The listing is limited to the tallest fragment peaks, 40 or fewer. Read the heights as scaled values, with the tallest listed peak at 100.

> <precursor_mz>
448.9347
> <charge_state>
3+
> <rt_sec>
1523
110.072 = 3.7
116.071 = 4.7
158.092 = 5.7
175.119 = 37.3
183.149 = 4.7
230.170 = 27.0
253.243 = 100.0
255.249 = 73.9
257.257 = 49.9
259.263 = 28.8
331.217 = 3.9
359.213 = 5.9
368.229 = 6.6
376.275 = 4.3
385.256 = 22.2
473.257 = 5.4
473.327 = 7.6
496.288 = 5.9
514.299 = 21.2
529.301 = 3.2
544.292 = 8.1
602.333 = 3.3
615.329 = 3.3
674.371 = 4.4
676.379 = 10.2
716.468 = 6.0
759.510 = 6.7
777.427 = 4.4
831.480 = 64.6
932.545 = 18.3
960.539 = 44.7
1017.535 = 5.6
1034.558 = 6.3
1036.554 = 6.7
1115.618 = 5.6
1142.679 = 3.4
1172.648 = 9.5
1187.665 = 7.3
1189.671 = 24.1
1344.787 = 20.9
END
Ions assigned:
b4	960.539
y1	175.119
whole tag	230.170
y3	385.256
y4	514.299
parent	1344.787
a4	932.545
y3-NH3	368.229
b2	716.468
y4-H2O	496.288
b1	359.213
y1-NH3	158.092
a1	331.217
K[TMT6plex]DE internal	602.333
b5^2	529.301
Suggested sequence: [TMT6plex]-EK[TMT6plex]DEPLR [secure, 99%]
Modified residues: a TMT 6/10/11-plex tag on the N-terminus and a TMT 6/10/11-plex tag on K2
Formula: C53[13C]8H103N13[15N]2O18
Precursor error: +0.6 ppm
Intensity explained: 34%
Cleavages seen: 6 of 6
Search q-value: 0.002
Precursor neutral mass: 1343.782 Da
Residues the ladder does not order: none

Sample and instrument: The specimen is from Lathyrus oleraceus subsp. oleraceus. Conditions of this sample: material: seed protein isolate. Digestion protease: trypsin. Run on Q Exactive.